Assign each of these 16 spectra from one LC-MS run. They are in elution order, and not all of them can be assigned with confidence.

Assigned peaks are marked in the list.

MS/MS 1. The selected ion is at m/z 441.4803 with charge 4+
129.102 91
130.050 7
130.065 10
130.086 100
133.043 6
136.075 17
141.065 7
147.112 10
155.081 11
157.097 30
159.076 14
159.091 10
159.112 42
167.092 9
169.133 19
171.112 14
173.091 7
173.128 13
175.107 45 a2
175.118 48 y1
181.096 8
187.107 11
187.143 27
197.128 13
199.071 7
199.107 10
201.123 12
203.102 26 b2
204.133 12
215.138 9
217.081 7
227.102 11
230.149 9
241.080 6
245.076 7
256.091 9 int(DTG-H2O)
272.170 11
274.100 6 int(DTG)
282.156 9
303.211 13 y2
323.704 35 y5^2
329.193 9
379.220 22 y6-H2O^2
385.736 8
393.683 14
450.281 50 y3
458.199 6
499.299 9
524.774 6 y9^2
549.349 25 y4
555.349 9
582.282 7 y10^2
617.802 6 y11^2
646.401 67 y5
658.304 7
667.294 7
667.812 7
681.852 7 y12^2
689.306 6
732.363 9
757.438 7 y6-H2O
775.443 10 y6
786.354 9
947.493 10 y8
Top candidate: TTPTKADTGDEPVFKR, probability 99%
Mods: none
Cleavages seen: 12 of 15
Residues the ladder does not order: P3-T4, G9-D10

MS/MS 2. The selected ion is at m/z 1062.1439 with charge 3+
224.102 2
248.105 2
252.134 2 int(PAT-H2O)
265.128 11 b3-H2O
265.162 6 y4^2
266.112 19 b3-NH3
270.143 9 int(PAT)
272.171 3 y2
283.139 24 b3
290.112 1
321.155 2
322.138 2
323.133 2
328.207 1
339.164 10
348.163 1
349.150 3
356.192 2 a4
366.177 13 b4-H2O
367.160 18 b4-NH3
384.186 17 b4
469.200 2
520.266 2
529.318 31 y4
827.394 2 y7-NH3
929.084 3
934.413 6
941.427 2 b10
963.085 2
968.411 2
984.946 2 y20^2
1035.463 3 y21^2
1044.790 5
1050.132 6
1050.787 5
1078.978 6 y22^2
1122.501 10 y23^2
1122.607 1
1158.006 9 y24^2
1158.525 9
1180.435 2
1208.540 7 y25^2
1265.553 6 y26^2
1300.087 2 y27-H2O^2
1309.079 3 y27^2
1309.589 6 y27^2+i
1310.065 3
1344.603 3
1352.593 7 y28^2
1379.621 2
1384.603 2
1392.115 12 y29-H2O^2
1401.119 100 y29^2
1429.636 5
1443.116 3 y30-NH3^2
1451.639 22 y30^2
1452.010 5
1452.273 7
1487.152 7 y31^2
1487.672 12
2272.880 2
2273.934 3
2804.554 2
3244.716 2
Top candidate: NPATPSSNTASSTSSGNGSSSSSTSVAEDTRPR, probability 90%
Mods: none
Cleavages seen: 14 of 32
Residues the ladder does not order: N1-P2, S14-D29, T30-R31, P32-R33

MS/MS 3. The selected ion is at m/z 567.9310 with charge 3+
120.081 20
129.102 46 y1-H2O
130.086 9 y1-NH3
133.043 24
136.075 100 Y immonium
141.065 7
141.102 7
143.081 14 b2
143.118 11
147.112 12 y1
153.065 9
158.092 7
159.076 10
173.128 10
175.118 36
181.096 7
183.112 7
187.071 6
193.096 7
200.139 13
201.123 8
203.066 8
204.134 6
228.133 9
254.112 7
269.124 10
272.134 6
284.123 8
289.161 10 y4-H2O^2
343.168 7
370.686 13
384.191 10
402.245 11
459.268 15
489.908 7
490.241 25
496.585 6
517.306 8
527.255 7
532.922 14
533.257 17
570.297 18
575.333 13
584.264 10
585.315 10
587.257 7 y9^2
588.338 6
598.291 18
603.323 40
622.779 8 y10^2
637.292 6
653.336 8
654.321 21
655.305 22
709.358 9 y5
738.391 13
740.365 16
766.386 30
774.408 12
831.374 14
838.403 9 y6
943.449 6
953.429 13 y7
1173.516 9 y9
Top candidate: AALSDAGYDENEYRK, probability 99%
Mods: none
Cleavages seen: 7 of 14
Residues the ladder does not order: L3-D5, G7-Y8, N11-R14

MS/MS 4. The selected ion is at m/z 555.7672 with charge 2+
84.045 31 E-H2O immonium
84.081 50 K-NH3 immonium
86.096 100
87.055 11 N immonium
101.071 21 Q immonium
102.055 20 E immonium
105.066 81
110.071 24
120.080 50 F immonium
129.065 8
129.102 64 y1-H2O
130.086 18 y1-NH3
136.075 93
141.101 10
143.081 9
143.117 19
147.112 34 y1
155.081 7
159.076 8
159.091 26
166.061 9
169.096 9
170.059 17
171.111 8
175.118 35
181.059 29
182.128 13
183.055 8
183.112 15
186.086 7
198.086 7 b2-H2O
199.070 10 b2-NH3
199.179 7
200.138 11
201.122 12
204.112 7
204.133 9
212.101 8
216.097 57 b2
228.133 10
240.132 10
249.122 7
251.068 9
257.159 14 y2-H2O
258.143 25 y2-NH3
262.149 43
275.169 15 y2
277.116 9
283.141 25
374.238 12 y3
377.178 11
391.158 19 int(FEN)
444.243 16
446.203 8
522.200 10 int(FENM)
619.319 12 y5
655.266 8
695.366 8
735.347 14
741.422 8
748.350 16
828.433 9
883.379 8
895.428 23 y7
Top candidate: SQFENMVQK, probability 99%
Mods: none
Cleavages seen: 5 of 8
Residues the ladder does not order: S1-Q2, F3-E4, N5-M6

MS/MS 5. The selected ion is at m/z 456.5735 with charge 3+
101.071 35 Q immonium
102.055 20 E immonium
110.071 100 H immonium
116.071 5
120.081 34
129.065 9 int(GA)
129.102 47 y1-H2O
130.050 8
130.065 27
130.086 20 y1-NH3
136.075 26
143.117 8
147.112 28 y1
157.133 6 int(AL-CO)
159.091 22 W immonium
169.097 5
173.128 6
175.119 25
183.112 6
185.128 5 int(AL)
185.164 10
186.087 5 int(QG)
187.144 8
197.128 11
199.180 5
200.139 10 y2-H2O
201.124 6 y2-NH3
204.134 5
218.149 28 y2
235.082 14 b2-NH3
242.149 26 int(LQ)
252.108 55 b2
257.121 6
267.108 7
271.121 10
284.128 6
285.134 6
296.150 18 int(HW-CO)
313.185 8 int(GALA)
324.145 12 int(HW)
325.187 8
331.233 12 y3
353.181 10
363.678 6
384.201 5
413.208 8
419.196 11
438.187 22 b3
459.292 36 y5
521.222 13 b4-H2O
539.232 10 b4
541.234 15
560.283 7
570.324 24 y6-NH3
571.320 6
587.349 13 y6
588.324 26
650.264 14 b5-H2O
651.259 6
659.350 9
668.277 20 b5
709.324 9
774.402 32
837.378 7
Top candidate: NHWTELQGALAK, probability 99%
Mods: none
Cleavages seen: 9 of 11
Residues the ladder does not order: N1-H2, G8-A9

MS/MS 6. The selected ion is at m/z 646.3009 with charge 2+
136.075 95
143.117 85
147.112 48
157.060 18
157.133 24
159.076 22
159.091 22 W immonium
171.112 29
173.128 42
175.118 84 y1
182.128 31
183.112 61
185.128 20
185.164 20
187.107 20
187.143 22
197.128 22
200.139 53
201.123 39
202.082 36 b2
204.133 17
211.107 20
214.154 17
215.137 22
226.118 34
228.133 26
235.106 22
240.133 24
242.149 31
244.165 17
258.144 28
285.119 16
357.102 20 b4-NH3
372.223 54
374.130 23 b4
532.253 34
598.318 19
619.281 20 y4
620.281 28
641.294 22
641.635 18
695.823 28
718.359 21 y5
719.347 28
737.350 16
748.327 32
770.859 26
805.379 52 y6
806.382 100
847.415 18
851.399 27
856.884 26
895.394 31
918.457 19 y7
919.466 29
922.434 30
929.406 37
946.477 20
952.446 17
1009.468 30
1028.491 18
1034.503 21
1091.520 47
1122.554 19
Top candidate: SNGDISVEWER, probability 90%
Mods: none
Cleavages seen: 6 of 10
Residues the ladder does not order: S1-N2, G3-D4, E8-E10

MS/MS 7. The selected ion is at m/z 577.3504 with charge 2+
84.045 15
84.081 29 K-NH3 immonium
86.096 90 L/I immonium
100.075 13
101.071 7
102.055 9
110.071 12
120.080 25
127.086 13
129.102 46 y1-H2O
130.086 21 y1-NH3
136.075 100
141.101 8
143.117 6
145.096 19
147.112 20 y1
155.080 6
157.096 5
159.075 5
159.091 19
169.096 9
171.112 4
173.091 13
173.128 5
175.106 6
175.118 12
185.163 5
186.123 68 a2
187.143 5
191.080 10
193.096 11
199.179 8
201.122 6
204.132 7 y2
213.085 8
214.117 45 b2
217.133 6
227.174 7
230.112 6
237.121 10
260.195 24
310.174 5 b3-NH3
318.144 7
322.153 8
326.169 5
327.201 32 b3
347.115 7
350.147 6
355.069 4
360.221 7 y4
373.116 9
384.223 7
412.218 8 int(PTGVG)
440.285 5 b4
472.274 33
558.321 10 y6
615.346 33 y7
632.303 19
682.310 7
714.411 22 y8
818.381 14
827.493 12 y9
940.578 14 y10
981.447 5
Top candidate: NVLLVGPTGVGK, probability 99%
Mods: none
Cleavages seen: 8 of 11
Residues the ladder does not order: N1-V2, P7-T8, G9-V10
Apparently also in the isolation window: ATYWC(+57.02)PDLK (2+, m/z 577.27): b2 173.091, y2 260.195, y4 472.274, y5 632.303, y6 818.381, y7 981.447

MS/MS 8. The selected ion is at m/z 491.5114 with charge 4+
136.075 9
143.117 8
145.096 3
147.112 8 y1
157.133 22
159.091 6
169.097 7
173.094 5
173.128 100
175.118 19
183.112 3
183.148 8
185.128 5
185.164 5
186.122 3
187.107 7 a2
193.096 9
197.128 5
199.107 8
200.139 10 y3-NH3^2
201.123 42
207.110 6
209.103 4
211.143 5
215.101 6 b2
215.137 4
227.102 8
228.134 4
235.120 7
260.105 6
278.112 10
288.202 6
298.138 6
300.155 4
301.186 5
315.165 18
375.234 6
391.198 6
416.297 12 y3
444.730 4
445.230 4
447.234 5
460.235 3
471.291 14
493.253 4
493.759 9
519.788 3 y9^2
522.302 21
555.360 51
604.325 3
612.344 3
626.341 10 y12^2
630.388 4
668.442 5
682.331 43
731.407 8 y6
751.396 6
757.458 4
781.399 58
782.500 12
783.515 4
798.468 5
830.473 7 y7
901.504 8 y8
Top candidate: VDPEATVAAAHAVAEDLRK, probability 90%
Mods: none
Cleavages seen: 8 of 18
Residues the ladder does not order: V1-D2, P3-V7, A14-D16, L17-R18

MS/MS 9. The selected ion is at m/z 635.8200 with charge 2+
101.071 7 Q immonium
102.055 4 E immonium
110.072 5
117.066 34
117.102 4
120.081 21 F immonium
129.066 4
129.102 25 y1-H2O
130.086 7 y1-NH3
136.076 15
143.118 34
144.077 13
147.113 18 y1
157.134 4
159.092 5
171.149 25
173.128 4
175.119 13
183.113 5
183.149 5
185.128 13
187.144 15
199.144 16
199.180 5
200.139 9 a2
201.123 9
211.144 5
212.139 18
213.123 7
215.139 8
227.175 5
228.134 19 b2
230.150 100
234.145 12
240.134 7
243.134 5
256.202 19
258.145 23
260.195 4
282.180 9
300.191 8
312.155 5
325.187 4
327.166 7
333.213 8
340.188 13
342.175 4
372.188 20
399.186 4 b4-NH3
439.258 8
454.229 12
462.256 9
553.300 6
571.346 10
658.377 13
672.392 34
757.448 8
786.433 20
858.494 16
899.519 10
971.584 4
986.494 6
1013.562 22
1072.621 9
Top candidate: VQSTVEEFFGK, probability 60% / anything else, probability 40%

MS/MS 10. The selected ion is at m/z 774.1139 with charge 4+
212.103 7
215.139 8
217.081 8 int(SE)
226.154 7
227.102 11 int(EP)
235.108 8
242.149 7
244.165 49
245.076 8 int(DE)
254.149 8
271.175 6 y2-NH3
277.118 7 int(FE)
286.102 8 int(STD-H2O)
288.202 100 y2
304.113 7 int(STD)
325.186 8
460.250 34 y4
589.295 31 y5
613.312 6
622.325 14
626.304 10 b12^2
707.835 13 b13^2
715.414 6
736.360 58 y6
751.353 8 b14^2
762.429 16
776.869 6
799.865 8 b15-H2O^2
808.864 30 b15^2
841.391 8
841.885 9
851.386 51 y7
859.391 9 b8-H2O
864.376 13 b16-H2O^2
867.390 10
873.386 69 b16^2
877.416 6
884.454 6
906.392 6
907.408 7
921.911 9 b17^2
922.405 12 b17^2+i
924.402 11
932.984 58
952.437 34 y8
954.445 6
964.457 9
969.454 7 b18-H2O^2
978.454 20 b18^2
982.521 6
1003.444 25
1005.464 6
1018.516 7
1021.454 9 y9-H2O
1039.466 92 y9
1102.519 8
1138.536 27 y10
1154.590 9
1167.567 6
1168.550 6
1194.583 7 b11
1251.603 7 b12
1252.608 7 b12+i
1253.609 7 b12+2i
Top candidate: AKSEGEM(+15.99)KGFLGYSDEPLVSTDFEGDLR, probability 99%
Mods: oxidation on M7
Cleavages seen: 15 of 27
Residues the ladder does not order: A1-L11, G25-D26, L27-R28

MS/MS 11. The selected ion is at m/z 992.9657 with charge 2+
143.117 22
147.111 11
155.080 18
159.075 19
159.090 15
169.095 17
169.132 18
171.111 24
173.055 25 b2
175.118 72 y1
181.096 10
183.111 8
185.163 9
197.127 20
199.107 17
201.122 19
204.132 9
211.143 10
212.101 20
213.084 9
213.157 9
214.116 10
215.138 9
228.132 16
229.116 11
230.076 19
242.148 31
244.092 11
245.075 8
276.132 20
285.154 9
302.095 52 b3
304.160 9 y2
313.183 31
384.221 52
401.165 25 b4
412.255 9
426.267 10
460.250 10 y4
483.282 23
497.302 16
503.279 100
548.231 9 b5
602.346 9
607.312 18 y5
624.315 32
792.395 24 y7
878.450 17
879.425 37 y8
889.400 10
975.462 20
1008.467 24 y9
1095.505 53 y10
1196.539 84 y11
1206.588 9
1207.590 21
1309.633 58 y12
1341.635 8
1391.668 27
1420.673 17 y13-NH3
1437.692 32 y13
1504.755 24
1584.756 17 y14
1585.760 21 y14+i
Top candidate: GDEVFQLTSESGQFGVER, probability 99%
Mods: none
Cleavages seen: 14 of 17
Residues the ladder does not order: G1-D2, G12-Q13, G15-V16

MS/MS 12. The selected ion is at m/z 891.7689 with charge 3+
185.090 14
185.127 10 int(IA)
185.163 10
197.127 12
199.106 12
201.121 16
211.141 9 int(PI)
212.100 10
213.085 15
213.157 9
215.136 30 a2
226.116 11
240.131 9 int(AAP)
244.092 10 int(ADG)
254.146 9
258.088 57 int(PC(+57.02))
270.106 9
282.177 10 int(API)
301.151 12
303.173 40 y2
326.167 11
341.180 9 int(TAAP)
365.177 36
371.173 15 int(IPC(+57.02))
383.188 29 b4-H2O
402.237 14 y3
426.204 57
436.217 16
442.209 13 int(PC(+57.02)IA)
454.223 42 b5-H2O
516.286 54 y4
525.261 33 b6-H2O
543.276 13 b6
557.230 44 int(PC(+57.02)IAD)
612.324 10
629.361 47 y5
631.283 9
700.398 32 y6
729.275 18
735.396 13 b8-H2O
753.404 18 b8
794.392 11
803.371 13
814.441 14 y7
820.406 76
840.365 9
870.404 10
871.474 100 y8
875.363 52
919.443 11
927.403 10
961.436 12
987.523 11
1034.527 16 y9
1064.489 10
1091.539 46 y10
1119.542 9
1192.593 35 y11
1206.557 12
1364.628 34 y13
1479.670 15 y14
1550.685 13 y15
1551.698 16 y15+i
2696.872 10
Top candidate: ELGTAAPIPC(+57.02)IADGDTGYGNALNVQR, probability 90%
Mods: carbamidomethylation on C10
Cleavages seen: 15 of 25
Residues the ladder does not order: E1-A6, P7-I8, P9-I11, G14-D15, Q25-R26

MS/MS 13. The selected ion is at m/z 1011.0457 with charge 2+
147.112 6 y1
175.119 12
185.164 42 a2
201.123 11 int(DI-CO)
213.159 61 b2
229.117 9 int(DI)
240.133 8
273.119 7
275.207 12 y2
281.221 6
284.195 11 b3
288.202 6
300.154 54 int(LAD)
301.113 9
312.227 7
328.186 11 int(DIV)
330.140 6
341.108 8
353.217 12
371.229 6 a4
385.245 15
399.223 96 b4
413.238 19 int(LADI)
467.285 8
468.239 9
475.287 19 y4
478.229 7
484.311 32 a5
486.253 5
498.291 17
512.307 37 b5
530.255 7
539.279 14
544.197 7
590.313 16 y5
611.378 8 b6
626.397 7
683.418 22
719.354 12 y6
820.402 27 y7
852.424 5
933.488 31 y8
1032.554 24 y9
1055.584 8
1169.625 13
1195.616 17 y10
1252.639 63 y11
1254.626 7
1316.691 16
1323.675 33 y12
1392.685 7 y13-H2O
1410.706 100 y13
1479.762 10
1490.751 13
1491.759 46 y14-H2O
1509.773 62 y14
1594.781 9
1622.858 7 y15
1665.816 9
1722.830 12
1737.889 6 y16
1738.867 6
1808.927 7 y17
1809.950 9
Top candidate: VLADIVSAGYVLTEDAEKK, probability 99%
Mods: none
Cleavages seen: 16 of 18
Residues the ladder does not order: V1-L2, A16-E17

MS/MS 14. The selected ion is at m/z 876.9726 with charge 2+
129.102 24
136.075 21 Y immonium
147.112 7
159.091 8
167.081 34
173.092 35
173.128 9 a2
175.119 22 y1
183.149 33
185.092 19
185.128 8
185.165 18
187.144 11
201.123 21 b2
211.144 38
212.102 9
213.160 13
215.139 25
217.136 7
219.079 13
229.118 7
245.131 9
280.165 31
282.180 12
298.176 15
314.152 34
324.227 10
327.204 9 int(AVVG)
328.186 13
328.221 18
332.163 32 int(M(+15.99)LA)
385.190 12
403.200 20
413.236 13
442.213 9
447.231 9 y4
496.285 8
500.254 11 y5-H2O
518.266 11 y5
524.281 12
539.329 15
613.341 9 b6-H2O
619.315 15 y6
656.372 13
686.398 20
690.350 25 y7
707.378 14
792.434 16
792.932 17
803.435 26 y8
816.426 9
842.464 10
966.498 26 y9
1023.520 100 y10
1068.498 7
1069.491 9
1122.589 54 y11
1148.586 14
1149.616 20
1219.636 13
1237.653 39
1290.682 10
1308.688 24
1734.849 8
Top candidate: ISM(+15.99)LAVVGYIATATGNR, probability 99%
Mods: oxidation on M3
Cleavages seen: 10 of 16
Residues the ladder does not order: I1-S2, M3-V6, T14-N16

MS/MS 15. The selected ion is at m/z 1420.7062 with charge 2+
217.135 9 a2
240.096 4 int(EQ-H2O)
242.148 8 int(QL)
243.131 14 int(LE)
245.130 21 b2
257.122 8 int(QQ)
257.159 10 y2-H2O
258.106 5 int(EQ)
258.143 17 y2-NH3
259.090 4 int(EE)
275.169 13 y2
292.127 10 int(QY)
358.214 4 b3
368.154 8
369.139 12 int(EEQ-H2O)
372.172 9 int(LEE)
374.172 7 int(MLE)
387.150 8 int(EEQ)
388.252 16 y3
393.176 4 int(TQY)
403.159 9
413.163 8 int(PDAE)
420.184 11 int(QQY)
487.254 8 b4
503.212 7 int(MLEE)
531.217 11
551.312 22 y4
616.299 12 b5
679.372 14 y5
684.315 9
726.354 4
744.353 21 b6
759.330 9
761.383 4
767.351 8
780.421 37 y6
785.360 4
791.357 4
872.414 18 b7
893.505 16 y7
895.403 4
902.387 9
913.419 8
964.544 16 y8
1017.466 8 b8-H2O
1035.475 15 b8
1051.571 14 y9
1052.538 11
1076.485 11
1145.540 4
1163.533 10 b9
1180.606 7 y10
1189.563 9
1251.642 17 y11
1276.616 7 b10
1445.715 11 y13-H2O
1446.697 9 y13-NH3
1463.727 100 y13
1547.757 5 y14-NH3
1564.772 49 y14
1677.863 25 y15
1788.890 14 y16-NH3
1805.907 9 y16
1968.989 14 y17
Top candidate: LMLEEQQYQLTPDAESALTQYIQK, probability 99%
Mods: none
Cleavages seen: 20 of 23
Residues the ladder does not order: L1-M2, P12-D13, Q23-K24

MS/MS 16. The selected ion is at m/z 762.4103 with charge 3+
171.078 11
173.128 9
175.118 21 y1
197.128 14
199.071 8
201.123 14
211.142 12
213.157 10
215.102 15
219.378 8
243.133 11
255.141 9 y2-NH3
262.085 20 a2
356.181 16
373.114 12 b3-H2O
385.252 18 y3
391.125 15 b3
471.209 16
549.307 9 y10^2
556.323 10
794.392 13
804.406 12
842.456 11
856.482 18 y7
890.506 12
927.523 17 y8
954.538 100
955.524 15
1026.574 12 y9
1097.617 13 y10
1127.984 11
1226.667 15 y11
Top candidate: C(+57.02)ETLVTELLEAVAEKVDIPR, probability 90%
Mods: carbamidomethylation on C1
Cleavages seen: 8 of 19
Residues the ladder does not order: C1-T3, L4-L9, E14-D17, I18-P19

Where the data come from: Species of origin: Phaeodactylum tricornutum. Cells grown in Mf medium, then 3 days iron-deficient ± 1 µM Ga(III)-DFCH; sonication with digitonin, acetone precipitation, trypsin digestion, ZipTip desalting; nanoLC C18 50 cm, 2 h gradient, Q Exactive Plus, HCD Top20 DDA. Recorded for this sample: material: cells. Cleaved with trypsin. Recorded on Q Exactive Plus.